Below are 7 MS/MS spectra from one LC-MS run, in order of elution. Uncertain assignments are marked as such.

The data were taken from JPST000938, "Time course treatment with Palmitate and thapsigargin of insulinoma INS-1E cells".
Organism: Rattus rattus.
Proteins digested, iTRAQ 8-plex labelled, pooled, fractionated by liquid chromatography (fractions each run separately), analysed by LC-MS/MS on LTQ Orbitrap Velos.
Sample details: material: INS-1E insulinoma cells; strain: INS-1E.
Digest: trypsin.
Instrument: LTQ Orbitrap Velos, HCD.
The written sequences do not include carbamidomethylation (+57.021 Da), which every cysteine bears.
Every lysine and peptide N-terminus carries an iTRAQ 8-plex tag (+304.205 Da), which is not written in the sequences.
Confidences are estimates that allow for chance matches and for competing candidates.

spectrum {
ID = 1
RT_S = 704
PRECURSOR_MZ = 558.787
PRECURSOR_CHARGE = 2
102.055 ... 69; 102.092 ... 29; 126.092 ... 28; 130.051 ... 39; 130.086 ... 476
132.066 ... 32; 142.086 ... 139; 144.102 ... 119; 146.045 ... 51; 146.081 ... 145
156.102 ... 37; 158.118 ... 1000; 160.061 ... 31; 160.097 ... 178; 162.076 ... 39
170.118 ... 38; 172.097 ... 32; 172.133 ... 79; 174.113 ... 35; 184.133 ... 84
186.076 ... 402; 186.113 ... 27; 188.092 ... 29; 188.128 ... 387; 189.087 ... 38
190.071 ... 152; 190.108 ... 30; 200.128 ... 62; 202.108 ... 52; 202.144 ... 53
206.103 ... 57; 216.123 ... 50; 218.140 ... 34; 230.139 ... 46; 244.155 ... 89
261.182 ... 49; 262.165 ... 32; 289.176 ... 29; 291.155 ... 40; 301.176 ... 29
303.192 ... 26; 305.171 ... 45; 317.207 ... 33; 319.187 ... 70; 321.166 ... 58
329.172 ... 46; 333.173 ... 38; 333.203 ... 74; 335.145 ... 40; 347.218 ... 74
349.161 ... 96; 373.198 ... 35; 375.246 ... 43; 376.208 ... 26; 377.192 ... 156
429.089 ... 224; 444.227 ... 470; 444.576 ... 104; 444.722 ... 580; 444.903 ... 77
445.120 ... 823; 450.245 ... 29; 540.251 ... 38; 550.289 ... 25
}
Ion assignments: no assignments
Best candidate: not identified
Measured neutral mass: 1115.559 Da

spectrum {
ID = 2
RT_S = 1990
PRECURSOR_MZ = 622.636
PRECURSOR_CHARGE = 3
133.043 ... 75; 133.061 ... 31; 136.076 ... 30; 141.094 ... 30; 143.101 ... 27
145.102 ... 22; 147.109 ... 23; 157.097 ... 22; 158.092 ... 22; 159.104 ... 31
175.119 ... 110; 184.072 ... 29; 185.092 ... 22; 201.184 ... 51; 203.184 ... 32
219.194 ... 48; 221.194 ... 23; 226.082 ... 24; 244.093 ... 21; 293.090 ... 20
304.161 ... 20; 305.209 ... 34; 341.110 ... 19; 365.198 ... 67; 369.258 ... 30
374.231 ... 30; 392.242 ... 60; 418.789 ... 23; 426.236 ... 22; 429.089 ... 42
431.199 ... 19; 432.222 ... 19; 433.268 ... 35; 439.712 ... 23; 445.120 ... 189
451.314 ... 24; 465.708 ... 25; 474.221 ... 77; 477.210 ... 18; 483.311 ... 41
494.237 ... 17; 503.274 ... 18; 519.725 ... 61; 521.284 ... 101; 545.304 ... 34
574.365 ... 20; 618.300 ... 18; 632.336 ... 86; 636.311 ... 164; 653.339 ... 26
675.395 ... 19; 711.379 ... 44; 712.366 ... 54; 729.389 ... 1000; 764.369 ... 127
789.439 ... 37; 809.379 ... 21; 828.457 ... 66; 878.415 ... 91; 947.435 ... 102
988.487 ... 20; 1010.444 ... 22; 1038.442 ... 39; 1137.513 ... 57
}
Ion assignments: 175.119 is y1 +R, 304.161 is y2 +E, 432.222 is y3 +Q, 545.304 is y4 +L, 632.336 is y5 +S, 729.389 is y6 +P, 365.198 is y6 2+, 828.457 is y7 +V, 988.487 is y8 +C, 392.242 is b1 +S, 521.284 is b2 +E, 636.311 is b3 +D, 764.369 is b4 +Q, 878.415 is b5 +N, 1038.442 is b6 +C, 1137.513 is b7 +V, 158.092 is y1-NH3, 711.379 is y6-H2O, 712.366 is y6-NH3, 503.274 is b2-H2O, 618.300 is b3-H2O, 1010.444 is a6, 157.097 is internal PS-CO, 185.092 is internal PS, 244.093 is internal DQ, 426.236 is internal PSLQ, 133.043 is immonium C(cam), 305.209 is whole tag
Best candidate: SEDQNCVPSLQER
Assignment confidence: 0.99
Intensity explained: 65%
Bond coverage: 12 of 12
Protein: Proline-rich coiled-coil 2B (Prrc2b, D3ZZ51)
Position in protein: 746-758
Measured neutral mass: 1864.886 Da
Residues whose order the peaks leave open: none

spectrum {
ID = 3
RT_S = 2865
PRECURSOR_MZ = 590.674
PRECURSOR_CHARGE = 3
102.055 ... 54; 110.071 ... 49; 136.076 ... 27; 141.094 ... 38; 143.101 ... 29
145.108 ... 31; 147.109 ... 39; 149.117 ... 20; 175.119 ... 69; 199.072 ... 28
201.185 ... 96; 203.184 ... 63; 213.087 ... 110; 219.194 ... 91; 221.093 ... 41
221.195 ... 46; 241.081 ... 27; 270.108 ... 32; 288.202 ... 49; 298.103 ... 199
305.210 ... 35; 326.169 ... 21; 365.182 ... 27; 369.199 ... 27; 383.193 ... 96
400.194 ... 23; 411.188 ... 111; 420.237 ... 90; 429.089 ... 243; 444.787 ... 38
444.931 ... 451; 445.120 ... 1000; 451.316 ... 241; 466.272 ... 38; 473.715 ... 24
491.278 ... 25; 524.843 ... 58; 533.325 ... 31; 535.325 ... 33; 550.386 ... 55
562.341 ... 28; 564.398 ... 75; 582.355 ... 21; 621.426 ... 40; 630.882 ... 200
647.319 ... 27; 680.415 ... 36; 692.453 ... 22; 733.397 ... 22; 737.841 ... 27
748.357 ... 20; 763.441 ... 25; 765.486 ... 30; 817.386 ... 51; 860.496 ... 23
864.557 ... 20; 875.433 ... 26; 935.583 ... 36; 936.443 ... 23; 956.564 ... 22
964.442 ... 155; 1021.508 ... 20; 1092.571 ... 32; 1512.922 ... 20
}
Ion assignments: no assignments
Best candidate: no confident match
Measured neutral mass: 1769.000 Da

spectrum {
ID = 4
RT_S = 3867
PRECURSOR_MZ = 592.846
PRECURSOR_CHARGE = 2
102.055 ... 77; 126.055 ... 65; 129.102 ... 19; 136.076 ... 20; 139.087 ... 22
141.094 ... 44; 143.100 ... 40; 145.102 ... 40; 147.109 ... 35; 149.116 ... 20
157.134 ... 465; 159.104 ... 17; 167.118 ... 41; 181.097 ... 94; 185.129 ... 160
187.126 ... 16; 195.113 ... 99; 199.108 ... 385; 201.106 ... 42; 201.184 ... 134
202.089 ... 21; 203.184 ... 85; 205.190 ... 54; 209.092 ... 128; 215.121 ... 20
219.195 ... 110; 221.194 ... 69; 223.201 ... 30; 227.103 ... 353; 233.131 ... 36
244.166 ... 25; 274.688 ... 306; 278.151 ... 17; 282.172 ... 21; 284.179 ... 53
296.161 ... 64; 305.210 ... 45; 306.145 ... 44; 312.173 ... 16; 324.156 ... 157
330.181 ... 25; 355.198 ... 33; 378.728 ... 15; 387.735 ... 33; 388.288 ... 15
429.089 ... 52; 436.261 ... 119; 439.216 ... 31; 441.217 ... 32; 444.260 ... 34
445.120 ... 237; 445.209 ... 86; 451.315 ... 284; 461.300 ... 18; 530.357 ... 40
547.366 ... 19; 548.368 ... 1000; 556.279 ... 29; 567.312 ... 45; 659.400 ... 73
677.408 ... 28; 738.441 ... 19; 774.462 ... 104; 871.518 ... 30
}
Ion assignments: no assignments
Best candidate: no confident match
Measured neutral mass: 1183.677 Da

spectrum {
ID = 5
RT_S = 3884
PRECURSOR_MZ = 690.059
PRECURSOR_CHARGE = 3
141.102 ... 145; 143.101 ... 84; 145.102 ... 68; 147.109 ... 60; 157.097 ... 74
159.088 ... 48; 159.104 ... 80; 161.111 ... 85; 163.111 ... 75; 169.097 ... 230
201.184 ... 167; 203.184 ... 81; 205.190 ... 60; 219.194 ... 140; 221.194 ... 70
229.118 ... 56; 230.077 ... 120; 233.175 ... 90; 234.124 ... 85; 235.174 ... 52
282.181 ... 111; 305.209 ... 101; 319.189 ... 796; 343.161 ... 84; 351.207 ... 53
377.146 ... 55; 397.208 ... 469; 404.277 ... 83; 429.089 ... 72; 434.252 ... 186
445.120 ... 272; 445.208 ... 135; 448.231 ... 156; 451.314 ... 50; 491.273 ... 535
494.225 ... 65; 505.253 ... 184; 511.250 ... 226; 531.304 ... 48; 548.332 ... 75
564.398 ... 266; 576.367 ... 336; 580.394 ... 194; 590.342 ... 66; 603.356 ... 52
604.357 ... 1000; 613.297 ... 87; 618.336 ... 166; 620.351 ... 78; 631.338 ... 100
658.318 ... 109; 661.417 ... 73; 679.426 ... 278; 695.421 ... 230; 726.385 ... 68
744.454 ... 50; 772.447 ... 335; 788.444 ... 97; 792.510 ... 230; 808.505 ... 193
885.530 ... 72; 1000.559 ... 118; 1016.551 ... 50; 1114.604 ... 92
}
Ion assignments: no assignments
Best candidate: unassigned
Measured neutral mass: 2067.155 Da

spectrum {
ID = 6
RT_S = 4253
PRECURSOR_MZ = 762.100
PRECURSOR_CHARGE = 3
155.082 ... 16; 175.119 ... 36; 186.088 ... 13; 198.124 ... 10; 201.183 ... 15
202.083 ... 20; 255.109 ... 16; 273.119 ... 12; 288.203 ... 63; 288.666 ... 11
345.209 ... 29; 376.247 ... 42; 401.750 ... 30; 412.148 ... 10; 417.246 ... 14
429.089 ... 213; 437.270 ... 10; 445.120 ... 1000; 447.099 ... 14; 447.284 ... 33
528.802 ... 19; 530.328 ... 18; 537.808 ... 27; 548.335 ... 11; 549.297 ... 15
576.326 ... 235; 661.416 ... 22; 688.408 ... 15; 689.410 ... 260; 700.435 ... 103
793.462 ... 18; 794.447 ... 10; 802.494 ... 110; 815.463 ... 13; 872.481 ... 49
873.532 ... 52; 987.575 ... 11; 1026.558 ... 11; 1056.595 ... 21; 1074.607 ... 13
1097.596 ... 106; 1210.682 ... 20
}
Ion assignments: no assignments
Best candidate: unidentified
Measured neutral mass: 2283.278 Da

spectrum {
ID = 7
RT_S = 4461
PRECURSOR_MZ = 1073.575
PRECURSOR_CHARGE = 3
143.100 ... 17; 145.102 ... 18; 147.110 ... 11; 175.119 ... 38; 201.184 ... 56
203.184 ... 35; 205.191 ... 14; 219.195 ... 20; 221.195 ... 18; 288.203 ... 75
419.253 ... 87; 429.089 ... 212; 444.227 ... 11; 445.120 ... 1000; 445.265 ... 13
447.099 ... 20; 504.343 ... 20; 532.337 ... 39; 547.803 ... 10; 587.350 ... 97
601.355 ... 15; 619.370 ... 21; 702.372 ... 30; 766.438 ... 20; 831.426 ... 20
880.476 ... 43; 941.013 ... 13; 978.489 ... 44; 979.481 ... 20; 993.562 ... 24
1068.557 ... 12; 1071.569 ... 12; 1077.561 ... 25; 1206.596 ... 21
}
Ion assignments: 175.119 is y1 +R, 288.203 is y2 +I, 587.350 is y5 +AVE, 702.372 is y6 +D, 831.426 is y7 +E, 978.489 is y8 +F, 1077.561 is y9 +V, 1206.596 is y10 +E, 941.013 is y13 2+ +ELK, 419.253 is b1 +N, 532.337 is b2 +L, 619.370 is b3 +S, 766.438 is b4 +F, 880.476 is b5 +N, 993.562 is b6 +I, 1071.569 is b13 2+, 601.355 is b3-H2O, 504.343 is a2, 979.481 is y8 isotope
Best candidate: NLSFNITEDELKEVFEDAVEIR
Assignment confidence: 0.99
Intensity explained: 31%
Bond coverage: 15 of 21
Measured neutral mass: 3217.703 Da
Residues whose order the peaks leave open: T7-D9, E10-K12, A18-E20